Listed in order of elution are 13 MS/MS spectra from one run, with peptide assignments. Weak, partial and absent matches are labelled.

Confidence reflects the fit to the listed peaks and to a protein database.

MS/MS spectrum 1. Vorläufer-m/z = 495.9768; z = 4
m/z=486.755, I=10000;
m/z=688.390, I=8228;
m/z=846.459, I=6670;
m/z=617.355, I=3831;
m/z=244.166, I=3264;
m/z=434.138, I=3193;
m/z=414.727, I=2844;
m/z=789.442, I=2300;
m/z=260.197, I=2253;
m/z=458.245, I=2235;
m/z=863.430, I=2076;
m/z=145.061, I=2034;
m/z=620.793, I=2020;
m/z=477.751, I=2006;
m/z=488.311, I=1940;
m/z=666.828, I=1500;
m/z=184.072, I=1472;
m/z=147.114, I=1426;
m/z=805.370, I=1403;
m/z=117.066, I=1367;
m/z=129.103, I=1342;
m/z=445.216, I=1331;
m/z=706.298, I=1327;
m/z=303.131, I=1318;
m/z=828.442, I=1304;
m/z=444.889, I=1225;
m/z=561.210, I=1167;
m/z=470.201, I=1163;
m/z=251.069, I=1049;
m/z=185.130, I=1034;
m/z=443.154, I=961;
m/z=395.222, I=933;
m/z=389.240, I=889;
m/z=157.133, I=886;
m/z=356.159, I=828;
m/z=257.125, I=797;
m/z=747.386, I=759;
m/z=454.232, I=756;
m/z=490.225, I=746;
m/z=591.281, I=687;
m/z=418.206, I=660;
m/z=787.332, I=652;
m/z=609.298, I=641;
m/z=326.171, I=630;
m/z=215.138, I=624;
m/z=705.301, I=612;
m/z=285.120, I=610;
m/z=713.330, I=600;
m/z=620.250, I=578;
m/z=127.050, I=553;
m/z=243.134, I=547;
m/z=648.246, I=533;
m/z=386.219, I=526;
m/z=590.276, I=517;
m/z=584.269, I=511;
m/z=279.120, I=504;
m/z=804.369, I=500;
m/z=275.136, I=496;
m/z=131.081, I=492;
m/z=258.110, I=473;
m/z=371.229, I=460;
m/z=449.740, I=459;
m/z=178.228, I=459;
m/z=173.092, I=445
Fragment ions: none
Candidate: no confident match
Precursor neutral mass: 1979.878 Da

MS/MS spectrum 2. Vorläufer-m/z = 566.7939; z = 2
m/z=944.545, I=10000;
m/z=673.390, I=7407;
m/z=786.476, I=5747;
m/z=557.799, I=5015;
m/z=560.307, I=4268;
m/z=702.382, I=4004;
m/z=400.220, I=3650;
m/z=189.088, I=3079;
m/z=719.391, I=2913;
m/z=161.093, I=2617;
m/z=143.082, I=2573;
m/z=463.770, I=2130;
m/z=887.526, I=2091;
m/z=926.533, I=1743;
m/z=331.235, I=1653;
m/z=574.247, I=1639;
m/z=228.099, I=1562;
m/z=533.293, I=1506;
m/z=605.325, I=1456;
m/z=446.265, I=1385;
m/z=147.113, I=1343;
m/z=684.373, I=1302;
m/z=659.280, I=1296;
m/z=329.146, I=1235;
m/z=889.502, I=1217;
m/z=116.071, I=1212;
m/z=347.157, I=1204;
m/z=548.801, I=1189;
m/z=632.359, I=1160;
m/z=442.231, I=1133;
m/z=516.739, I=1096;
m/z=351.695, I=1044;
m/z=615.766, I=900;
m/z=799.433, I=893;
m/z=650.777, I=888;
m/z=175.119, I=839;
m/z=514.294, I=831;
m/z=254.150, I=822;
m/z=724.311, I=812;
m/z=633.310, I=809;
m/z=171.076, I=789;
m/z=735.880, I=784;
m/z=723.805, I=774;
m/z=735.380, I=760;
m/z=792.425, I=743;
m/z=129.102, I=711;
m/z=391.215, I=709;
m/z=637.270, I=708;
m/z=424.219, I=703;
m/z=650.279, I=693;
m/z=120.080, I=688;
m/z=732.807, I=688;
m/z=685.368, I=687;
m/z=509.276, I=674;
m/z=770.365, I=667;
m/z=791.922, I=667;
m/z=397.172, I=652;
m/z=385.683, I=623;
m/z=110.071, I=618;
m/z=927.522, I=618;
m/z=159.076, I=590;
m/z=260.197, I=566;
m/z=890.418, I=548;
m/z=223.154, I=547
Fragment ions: 175.119: y(1) +R; 533.293: y(4) +MIN; 632.359: y(5) +V; 719.391: y(6) +S; 889.502: y(8) +GL; 397.172: b(4)-17; 557.799: precursor-18^2
Candidate: QDGLSVMINR
Confidence: good, 85%
Theoretical neutral mass: 1131.5706 Da | Share of listed intensity explained: 13% | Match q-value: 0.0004 | Precursor neutral mass: 1131.573 Da | Termini: one end was not made by the enzyme

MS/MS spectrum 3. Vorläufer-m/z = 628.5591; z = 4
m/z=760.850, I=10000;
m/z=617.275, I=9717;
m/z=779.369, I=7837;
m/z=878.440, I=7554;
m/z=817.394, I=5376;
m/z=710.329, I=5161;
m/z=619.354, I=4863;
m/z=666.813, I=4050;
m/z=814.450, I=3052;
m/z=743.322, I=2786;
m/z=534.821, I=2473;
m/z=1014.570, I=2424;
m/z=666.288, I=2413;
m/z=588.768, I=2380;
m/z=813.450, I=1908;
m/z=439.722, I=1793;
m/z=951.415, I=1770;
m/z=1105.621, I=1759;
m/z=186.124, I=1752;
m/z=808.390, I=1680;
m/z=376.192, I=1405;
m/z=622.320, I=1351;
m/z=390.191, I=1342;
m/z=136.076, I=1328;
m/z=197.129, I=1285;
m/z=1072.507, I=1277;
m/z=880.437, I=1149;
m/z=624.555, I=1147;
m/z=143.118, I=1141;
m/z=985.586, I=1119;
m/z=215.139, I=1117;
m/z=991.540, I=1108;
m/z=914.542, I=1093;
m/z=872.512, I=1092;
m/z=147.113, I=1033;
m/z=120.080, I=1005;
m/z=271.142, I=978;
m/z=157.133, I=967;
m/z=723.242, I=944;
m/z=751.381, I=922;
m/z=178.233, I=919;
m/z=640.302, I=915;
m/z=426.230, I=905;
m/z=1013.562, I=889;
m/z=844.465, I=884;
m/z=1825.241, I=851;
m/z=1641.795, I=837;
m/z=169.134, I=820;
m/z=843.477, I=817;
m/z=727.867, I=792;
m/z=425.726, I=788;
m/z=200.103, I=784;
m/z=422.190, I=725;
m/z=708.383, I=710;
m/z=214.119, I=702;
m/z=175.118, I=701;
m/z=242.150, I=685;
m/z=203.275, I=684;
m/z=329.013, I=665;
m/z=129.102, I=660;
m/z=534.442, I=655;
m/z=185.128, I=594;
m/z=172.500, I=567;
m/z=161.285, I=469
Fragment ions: 175.118: y(1) +R; 743.322: y(6); 951.415: y(8) +HA; 588.768: y(10)^2 +PQ; 617.275: y(11)^2 +G; 666.813: y(12)^2 +V; 710.329: y(13)^2 +S; 760.850: y(14)^2 +T; 817.394: y(15)^2 +L; 666.288: b(7); 779.369: b(8) +L; 390.191: b(8)^2; 878.440: b(9) +V; 439.722: b(9)^2; 991.540: b(10) +L; 808.390: y(15)-18^2; 751.381: a(8); 197.129: internal LT-18; 215.139: internal LT; 136.076: Y immonium
Candidate: STHGPADLVLTSVGPQHAGTYSC(+57.02)R
Confidence: good, 90%
Theoretical neutral mass: 2510.1972 Da | Share of listed intensity explained: 58% | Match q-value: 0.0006 | Precursor neutral mass: 2510.207 Da | Termini: one end was not made by the enzyme

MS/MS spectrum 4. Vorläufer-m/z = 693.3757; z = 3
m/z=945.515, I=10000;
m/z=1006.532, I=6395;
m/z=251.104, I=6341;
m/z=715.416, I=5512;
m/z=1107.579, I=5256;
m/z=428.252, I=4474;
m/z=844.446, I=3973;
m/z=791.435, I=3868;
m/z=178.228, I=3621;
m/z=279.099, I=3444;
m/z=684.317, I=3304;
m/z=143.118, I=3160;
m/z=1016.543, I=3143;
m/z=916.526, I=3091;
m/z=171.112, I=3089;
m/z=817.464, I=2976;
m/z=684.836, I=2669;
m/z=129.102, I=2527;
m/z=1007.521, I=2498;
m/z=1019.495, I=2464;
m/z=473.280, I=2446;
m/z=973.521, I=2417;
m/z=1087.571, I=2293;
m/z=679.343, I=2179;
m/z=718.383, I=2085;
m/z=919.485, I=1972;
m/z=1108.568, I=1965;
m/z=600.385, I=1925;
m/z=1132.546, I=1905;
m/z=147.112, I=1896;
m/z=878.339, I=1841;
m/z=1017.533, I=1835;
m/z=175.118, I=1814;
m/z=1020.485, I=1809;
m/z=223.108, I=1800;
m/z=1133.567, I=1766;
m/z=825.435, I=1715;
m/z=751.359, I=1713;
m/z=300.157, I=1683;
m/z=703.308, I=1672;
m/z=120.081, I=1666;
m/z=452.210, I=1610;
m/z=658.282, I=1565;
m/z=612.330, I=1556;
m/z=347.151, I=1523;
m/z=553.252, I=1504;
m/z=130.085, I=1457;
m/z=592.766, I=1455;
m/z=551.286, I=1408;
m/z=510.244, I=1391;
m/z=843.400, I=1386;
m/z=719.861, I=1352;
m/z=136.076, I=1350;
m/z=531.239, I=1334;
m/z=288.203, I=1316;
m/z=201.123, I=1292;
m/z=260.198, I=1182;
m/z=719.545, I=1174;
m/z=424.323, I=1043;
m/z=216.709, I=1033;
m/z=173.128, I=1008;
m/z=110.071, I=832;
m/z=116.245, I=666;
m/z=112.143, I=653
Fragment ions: 147.112: y(1) +K; 428.252: y(4) +PPS; 473.280: y(9)^2; 612.330: y(17)^3; 300.157: b(3) +LEG; 679.343: b(6) +HEL; 1019.495: b(9) +PNE; 510.244: b(9)^2; 825.435: b(15)^2; 129.102: y(1)-18; 130.085: y(1)-17; 973.521: y(18)-18^2; 110.071: H immonium
Candidate: LEGHELPNELPAHLVPPSK isolated at M+1
Confidence: tentative, 40%
Precursor neutral mass: 2077.105 Da (M+1 peak)

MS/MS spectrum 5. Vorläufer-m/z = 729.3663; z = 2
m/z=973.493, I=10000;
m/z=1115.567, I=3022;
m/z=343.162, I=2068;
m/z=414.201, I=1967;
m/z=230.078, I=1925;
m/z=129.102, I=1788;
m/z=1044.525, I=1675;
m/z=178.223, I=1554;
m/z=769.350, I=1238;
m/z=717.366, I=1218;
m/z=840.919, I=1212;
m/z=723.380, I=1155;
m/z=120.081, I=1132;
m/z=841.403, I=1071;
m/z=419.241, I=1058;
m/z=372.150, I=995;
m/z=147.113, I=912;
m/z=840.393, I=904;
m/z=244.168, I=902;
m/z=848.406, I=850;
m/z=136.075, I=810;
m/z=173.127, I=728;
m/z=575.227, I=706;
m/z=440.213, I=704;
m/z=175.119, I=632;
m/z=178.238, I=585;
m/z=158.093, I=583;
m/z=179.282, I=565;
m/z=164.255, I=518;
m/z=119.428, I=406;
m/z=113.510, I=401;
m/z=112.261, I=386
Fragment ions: 175.119: y(1) +R; 419.241: y(3) +PF; 973.493: y(9); 1044.525: y(10) +A; 1115.567: y(11) +A; 230.078: b(2) +ND; 343.162: b(3) +I; 414.201: b(4) +A; 158.093: y(1)-17; 120.081: F immonium
Candidate: NDIAAPSPAAMPFR
Confidence: good, 90%
Theoretical neutral mass: 1456.7133 Da | Share of listed intensity explained: 55% | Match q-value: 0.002 | Precursor neutral mass: 1456.718 Da | Termini: one end was not made by the enzyme

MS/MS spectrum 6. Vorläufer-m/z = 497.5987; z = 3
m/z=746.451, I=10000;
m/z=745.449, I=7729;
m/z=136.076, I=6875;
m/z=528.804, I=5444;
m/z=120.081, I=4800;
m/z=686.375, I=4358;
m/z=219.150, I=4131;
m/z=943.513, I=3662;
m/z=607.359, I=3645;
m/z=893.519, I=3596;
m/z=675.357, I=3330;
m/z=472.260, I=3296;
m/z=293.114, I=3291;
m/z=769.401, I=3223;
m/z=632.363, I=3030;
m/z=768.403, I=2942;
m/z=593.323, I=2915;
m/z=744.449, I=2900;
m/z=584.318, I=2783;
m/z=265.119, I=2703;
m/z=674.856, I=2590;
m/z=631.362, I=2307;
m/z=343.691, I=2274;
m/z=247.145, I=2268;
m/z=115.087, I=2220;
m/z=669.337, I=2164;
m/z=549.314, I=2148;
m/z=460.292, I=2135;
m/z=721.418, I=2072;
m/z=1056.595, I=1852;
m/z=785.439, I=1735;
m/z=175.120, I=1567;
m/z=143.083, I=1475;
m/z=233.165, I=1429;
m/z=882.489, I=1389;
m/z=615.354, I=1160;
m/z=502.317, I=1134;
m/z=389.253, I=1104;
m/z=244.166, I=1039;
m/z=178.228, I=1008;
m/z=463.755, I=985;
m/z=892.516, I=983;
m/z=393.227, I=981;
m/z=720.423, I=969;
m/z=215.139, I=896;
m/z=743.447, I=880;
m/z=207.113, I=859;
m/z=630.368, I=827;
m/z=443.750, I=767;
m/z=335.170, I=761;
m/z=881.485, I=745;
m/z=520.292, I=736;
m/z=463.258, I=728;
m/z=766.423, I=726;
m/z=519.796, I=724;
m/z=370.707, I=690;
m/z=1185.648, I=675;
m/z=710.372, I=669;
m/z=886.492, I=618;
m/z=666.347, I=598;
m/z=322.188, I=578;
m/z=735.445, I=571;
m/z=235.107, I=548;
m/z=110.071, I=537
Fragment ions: 175.120: y(1) +R; 322.188: y(2) +F; 549.314: y(4) +NL; 686.375: y(5) +H; 343.691: y(5)^2; 785.439: y(6) +V; 393.227: y(6)^2; 886.492: y(7) +T; 443.750: y(7)^2; 943.513: y(8) +G; 472.260: y(8)^2; 1056.595: y(9) +L; 528.804: y(9)^2; 1185.648: y(10) +E; 593.323: y(10)^2; 674.856: y(11)^2 +Y; 710.372: y(12)^2 +A; 143.083: b(2) +AA; 463.258: y(8)-18^2; 519.796: y(9)-18^2; 520.292: y(9)-17^2; 584.318: y(10)-18^2; 666.347: y(11)-17^2; 115.087: a(2); 207.113: internal AY-28; 235.107: internal AY; 265.119: internal YE-28; 293.114: internal YE; 110.071: H immonium; 120.081: F immonium; 136.076: Y immonium; 675.357: y(11)^2 isotope
Candidate: AAYELGTVHNLFR
Confidence: firm, 99%
Theoretical neutral mass: 1489.7678 Da | Share of listed intensity explained: 50% | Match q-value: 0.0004 | Precursor neutral mass: 1489.774 Da | Termini: one end was not made by the enzyme

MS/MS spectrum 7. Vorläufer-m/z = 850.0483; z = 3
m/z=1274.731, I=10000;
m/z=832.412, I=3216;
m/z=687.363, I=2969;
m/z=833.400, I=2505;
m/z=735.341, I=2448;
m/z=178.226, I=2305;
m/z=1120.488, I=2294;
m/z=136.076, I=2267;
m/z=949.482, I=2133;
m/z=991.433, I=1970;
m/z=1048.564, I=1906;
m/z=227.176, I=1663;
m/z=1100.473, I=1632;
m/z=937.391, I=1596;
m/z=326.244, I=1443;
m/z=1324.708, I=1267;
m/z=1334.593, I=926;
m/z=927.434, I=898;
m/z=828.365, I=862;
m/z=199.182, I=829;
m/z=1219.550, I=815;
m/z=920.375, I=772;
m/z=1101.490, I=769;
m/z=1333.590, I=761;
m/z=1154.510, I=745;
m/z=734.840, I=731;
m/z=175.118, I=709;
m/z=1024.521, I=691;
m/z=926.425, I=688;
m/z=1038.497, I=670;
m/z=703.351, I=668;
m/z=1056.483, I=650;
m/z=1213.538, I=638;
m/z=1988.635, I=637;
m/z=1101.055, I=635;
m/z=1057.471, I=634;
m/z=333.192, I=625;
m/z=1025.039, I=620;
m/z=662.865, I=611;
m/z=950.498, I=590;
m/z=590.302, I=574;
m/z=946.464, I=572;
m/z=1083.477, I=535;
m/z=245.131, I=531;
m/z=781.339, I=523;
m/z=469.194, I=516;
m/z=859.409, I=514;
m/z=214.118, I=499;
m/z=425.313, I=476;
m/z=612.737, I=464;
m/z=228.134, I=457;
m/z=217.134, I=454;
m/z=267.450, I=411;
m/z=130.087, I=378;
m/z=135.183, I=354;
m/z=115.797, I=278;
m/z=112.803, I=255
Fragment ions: 333.192: y(2) +WK; 828.365: y(6); 991.433: y(7) +Y; 1120.488: y(8) +E; 1219.550: y(9) +V; 1333.590: y(10) +N; 937.391: b(9); 1213.538: b(11) +YL; 130.087: y(1)-17; 927.434: y(7)-64; 1056.483: y(8)-64; 920.375: b(9)-17; 136.076: Y immonium; 1334.593: y(10) isotope
Candidate: YPTDTGSNTYLNVEYAM(+15.99)NYWK isolated at M+2
Confidence: good, 90%
Theoretical neutral mass: 2545.1108 Da | Share of listed intensity explained: 23% | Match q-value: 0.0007 | Precursor neutral mass: 2547.123 Da (M+2 peak)

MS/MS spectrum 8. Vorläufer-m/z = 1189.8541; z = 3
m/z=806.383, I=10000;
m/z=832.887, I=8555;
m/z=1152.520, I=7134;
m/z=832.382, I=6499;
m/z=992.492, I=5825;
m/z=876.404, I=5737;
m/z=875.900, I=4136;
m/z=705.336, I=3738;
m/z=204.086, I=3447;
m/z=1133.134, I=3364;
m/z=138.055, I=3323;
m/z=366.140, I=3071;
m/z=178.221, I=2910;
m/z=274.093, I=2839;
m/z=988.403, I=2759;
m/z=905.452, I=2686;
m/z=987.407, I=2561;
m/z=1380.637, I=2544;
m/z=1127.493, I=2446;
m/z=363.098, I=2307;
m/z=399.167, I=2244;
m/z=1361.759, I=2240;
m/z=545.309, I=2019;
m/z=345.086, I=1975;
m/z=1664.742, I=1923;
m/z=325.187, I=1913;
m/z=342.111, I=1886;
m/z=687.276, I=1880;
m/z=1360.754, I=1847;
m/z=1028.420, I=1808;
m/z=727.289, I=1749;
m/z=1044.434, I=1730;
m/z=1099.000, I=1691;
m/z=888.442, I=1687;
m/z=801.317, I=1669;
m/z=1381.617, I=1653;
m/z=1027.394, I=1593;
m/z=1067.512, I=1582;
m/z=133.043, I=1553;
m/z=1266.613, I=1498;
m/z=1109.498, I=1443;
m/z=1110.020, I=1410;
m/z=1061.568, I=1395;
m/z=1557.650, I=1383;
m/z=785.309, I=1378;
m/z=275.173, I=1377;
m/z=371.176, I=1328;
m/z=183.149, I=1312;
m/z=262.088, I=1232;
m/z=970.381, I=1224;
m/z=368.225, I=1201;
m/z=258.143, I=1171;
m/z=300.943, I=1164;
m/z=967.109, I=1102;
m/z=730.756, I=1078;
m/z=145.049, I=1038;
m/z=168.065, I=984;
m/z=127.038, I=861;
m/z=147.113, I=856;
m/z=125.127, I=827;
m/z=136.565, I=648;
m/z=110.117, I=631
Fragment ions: 147.113: y(1) +K; 275.173: y(2) +Q; 545.309: y(6); 705.336: y(7) +C(+57.02); 806.383: y(8) +T; 905.452: y(9) +V; 992.492: y(10) +S; 1152.520: y(11) +C(+57.02); 1380.637: y(13) +DI; 832.382: y(15)^2 +PW; 875.900: y(16)^2 +S; 258.143: y(2)-17; 345.086: internal DSC(+57.02)-18; 363.098: internal DSC(+57.02); 371.176: internal C(+57.02)PI; 399.167: internal PWD; 133.043: C(cam) immonium; 832.887: y(15)^2 isotope; 876.404: y(16)^2 isotope
Candidate: AC(+57.02)QKDSC(+57.02)PIN(+0.98)GGWGPWSPWDIC(+57.02)SVTC(+57.02)GGGVQK isolated at M+2
Confidence: good, 85%
Theoretical neutral mass: 3564.5319 Da | Share of listed intensity explained: 49% | Precursor neutral mass: 3566.540 Da (M+2 peak)

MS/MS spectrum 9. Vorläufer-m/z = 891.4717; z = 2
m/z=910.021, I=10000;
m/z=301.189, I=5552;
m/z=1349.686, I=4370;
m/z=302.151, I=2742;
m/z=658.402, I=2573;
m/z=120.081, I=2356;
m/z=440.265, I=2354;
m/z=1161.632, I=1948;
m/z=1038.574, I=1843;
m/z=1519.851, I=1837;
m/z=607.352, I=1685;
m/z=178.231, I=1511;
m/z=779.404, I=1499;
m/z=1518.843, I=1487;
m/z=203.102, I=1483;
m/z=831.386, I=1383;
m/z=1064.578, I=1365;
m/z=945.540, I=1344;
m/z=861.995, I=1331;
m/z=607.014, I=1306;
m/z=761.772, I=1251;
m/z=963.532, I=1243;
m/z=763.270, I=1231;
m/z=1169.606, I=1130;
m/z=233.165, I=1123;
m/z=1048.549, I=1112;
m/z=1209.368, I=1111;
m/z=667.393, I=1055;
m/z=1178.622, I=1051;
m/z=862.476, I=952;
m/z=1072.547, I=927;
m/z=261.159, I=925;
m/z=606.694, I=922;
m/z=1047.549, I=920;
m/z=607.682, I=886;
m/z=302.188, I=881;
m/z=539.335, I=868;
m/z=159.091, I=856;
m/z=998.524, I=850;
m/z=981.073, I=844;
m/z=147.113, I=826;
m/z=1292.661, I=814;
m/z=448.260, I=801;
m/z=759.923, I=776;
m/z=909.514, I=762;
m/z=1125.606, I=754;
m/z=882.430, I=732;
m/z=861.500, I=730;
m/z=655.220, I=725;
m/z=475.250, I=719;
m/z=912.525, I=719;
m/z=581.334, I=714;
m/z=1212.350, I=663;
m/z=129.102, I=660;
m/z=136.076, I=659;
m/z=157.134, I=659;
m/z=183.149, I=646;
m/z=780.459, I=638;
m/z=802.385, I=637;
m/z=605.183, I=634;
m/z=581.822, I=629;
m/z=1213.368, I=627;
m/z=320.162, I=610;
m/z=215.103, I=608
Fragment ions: 779.404: y(6); 963.532: y(8) +AI; 1064.578: y(9) +T; 1178.622: y(10) +N; 1292.661: y(11) +N; 1349.686: y(12) +G; 320.162: b(3) +ATF; 1047.549: y(9)-17; 302.151: b(3)-18; 802.385: b(8)-17; 120.081: F immonium; 1048.549: y(9)-17 isotope
Candidate: ATFIGNNTAIQELFSR
Confidence: good, 90%
Theoretical neutral mass: 1780.9108 Da | Share of listed intensity explained: 22% | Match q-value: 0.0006 | Precursor neutral mass: 1780.929 Da | Termini: one end was not made by the enzyme

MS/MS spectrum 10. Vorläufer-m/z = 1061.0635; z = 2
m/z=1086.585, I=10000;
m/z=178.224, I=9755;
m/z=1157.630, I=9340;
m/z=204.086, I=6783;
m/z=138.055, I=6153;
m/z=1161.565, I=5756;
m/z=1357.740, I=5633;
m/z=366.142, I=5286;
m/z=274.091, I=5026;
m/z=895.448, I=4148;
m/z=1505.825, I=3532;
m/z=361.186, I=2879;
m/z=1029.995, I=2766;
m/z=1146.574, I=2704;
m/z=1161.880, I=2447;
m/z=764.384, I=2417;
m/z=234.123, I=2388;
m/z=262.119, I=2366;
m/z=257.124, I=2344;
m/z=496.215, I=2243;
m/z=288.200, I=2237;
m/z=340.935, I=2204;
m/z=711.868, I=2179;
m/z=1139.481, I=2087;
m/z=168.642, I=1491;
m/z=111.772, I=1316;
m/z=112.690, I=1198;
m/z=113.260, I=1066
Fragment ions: 288.200: y(2) +LR; 1086.585: y(11); 1157.630: y(12) +A; 1357.740: y(14) +SL; 262.119: b(2) +NF; 361.186: b(3) +V; 234.123: a(2)
Candidate: NFVQQFSLAGATNLN(+0.98)GGLLR
Confidence: fair, 65%
Other candidates: NFVQQFSLAGATN(+0.98)LNGGLLR - speculative, 20%
These differ only in where the modification sits.
Precursor neutral mass: 2120.112 Da

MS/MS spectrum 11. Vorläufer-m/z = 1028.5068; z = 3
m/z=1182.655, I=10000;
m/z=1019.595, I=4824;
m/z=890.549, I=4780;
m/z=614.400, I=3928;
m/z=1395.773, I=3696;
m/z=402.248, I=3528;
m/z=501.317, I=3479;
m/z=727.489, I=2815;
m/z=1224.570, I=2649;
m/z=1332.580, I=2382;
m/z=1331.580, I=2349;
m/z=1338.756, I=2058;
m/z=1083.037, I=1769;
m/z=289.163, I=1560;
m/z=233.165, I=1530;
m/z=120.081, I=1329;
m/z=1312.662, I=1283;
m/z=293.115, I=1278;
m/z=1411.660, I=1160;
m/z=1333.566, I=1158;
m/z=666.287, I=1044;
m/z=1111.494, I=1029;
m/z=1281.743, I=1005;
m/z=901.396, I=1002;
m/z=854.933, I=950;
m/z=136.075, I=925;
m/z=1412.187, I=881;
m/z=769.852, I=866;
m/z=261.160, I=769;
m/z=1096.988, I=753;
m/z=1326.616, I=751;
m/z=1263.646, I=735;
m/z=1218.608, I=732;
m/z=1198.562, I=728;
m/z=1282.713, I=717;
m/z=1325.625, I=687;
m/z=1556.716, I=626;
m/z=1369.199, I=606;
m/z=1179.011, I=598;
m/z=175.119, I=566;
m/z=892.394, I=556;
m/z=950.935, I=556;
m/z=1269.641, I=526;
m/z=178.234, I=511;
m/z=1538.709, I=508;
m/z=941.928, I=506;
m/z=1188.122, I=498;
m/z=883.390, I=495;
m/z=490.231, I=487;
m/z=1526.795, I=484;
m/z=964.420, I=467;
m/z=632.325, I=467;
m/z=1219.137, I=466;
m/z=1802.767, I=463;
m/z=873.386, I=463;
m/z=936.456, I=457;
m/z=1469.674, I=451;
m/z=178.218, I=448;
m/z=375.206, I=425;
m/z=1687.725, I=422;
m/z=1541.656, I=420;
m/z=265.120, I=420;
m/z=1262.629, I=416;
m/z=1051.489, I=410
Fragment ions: 175.119: y(1) +R; 289.163: y(2) +N; 402.248: y(3) +L; 501.317: y(4) +V; 614.400: y(5) +L; 727.489: y(6) +I; 890.549: y(7) +Y; 1019.595: y(8) +E; 1182.655: y(9) +Y; 1281.743: y(10) +V; 1338.756: y(11) +G; 1395.773: y(12) +G; 1526.795: y(13) +M; 1411.660: y(25)^2; 261.160: b(2) +FI; 375.206: b(3) +N; 490.231: b(4) +D; 1111.494: b(9); 1224.570: b(10) +I; 1325.625: b(11) +T; 1469.674: b(13) +SG; 1556.716: b(14) +S; 1687.725: b(15) +M; 901.396: b(17)^2 +GG; 950.935: b(18)^2 +V; 1096.988: b(20)^2 +YE; 1538.709: b(14)-18; 769.852: b(14)-18^2; 892.394: b(17)-18^2; 941.928: b(18)-18^2; 233.165: a(2); 265.120: internal YE-28; 293.115: internal YE; 120.081: F immonium; 136.075: Y immonium
Candidate: FINDYGTHYITSGSMGGVYEYILVLNR isolated at M+1
Confidence: firm, 99%
Theoretical neutral mass: 3081.4906 Da | Share of listed intensity explained: 73% | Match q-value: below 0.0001 | Precursor neutral mass: 3082.499 Da (M+1 peak)

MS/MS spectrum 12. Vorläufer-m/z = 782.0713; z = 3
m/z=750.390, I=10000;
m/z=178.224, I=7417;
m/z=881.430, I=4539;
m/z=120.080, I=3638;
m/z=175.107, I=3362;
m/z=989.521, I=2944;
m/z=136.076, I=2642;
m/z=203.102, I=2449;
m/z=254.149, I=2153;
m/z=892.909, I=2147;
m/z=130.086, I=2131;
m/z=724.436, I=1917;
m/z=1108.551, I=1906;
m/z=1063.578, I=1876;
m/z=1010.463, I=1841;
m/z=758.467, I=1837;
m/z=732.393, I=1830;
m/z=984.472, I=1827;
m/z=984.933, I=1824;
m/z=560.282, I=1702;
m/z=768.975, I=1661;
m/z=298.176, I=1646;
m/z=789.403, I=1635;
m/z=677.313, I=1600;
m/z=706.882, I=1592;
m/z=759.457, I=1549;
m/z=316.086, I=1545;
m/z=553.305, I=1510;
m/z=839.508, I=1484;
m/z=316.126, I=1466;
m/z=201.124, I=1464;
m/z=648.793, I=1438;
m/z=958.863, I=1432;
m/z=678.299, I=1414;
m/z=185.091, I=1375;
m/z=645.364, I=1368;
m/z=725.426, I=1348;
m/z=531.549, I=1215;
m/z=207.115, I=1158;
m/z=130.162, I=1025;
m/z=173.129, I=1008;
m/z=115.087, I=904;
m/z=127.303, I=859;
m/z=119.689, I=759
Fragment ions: 750.390: y(7); 881.430: y(8) +M; 1108.551: y(10) +NL; 645.364: b(5); 758.467: b(6) +L; 732.393: y(7)-18; 120.080: F immonium
Candidate: RDILFLFDGSANLMGQFTAAR isolated at M+1
Confidence: good, 85%
Theoretical neutral mass: 2342.1841 Da | Share of listed intensity explained: 27% | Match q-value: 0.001 | Precursor neutral mass: 2343.192 Da (M+1 peak)

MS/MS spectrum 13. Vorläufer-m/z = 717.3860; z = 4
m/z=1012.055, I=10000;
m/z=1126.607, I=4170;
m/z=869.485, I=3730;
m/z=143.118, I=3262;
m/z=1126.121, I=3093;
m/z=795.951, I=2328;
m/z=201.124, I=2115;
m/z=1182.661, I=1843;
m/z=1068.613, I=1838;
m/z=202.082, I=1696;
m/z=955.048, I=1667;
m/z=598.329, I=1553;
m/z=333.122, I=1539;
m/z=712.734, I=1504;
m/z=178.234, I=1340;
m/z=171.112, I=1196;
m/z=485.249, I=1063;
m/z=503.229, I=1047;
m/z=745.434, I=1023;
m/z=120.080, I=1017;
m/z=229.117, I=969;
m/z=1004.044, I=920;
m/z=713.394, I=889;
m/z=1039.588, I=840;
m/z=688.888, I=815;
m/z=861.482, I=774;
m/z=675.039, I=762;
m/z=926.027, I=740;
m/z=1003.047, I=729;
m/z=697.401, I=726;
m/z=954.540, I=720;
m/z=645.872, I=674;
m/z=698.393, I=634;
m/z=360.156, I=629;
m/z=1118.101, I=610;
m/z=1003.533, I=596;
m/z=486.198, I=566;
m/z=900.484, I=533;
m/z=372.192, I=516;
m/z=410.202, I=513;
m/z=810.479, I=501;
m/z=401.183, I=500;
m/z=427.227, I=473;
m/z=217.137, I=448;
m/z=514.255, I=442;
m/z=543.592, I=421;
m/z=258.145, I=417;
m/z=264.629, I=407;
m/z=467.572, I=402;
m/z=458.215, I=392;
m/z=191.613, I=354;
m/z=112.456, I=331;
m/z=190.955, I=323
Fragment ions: 485.249: y(4); 598.329: y(5) +L; 697.401: y(6) +V; 810.479: y(7) +L; 1039.588: y(9) +TQ; 688.888: y(12)^2 +SHI; 745.434: y(13)^2 +L; 795.951: y(14)^2 +T; 869.485: y(15)^2 +F; 926.027: y(16)^2 +L; 954.540: y(17)^2 +G; 1012.055: y(18)^2 +N(+0.98); 675.039: y(18)^3; 1068.613: y(19)^2 +I; 712.734: y(19)^3; 1126.121: y(20)^2 +D; 1182.661: y(21)^2 +L; 171.112: b(2) +GI; 258.145: b(3) +S; 372.192: b(4) +N; 503.229: b(5) +M; 1003.047: y(18)-18^2; 1003.533: y(18)-17^2; 486.198: b(5)-17; 1126.607: b(21)-17^2; 143.118: a(2); 201.124: internal IS; 202.082: internal SN; 229.117: internal LD; 333.122: internal SNM; 120.080: F immonium
Candidate: GISNMLDIN(+0.98)GLFTLSHITQLVLSHNK
Confidence: firm, 98%
Theoretical neutral mass: 2865.5059 Da | Share of listed intensity explained: 79% | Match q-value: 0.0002 | Precursor neutral mass: 2865.515 Da

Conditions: Proteins were cut into peptides with trypsin. Instrument used: Orbitrap Fusion Lumos. Fragmentation used: HCD.